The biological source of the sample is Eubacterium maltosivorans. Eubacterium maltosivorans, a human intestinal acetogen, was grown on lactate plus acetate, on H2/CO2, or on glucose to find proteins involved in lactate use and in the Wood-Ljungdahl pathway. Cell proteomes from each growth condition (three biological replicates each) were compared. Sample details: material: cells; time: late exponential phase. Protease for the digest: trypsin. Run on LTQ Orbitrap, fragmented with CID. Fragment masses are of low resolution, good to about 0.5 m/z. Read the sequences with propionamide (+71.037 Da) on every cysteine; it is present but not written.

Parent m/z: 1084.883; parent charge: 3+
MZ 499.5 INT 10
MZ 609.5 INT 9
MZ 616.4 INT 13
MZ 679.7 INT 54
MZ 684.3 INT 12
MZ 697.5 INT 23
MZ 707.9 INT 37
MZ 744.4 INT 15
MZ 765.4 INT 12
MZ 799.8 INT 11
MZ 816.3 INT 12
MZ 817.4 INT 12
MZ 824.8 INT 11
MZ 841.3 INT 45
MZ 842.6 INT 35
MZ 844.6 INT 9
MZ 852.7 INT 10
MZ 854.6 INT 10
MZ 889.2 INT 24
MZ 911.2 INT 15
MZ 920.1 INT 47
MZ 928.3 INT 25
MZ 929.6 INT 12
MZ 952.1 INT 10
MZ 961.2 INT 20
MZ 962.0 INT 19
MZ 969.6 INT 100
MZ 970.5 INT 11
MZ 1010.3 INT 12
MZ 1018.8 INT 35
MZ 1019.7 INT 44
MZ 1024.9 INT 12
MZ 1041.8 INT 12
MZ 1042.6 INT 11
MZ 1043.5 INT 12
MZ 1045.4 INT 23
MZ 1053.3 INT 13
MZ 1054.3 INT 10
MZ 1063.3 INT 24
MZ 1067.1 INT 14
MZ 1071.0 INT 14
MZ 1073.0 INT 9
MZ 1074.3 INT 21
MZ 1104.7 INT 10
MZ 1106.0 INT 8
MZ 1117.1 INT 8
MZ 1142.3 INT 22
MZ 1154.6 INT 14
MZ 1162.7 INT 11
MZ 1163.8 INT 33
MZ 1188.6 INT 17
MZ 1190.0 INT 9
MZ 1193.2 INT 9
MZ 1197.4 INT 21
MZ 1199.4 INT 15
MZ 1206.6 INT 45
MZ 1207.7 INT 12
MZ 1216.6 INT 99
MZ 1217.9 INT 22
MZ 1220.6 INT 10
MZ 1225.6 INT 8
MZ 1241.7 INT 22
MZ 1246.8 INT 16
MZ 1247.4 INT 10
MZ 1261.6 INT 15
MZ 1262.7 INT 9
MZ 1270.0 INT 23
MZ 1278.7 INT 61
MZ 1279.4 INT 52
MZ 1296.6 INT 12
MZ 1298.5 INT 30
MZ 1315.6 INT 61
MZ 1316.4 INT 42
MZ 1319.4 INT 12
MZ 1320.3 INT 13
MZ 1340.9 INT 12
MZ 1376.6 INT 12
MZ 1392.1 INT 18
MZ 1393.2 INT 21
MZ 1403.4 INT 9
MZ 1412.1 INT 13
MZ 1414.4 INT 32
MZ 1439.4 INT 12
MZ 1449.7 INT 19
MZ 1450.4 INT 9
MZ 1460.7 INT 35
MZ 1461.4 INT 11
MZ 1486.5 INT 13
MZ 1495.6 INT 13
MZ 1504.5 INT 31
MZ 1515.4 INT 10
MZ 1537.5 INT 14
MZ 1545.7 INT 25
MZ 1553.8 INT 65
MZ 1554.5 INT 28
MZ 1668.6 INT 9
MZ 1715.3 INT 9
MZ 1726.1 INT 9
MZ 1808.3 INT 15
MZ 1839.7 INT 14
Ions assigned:
616.4  y6
744.4  y8 +GA
841.3  y9 +P
928.3  y10 +S
1216.6  y12 +CN
1315.6  y13 +V
1414.4  y14 +V
707.9  y14^2+
1278.7  y24^2+
1392.1  y26^2+ +NI
1668.6  b16
920.1  b18^2+ +GI
969.6  b19^2+ +V
1206.6  b23^2+
1319.4  b26^2+ +PGA
1504.5  b30^2+
1553.8  b31^2+ +V
1298.5  y13-17
1018.8  b20^2+ or y29^3+
1316.4  y13 13C
Candidate: AGAGVNNIPLDKCSEQGIVVCNSPGANANAVK
How sure: very strong
Could also be: none
Modifications: only the fixed ones
Formula: C135H226N42O47S2
Intensity explained: 39%
Cleavages seen: 12 of 31
Source protein: D-3-phosphoglycerate dehydrogenase (CPZ25_016590, A0A4P9CDB3)